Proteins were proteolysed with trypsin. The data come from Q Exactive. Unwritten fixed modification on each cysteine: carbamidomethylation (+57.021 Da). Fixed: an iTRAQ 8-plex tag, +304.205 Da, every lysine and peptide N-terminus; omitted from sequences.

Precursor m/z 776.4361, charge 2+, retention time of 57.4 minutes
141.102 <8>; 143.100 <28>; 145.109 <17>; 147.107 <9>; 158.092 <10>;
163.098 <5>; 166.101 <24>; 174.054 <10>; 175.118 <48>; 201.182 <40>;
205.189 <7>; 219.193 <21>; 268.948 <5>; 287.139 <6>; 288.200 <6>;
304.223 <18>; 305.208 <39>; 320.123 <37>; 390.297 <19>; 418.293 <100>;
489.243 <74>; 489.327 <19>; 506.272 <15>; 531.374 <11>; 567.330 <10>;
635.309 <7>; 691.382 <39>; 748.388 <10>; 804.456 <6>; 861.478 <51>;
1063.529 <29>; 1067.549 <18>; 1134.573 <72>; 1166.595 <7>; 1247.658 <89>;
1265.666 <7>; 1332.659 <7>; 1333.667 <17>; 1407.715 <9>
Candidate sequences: {"LASDLLEW[+31.9898]IR": "90%"}
Share of listed intensity explained: 57%
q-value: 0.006
Precursor neutral mass: 1550.858 Da
Order not shown by the fragments: S3-D4
Peak annotations: y1 = 175.118, y2 = 288.200, y3 = 506.272, y4 = 635.309, y5 = 748.388, y6 = 861.478, y8 = 1063.529, y9 = 1134.573, b1 = 418.293, b2 = 489.327, b4 = 691.382, b5 = 804.456, y1-NH3 = 158.092, y3-NH3 = 489.243, a1 = 390.297, tag ion = 305.208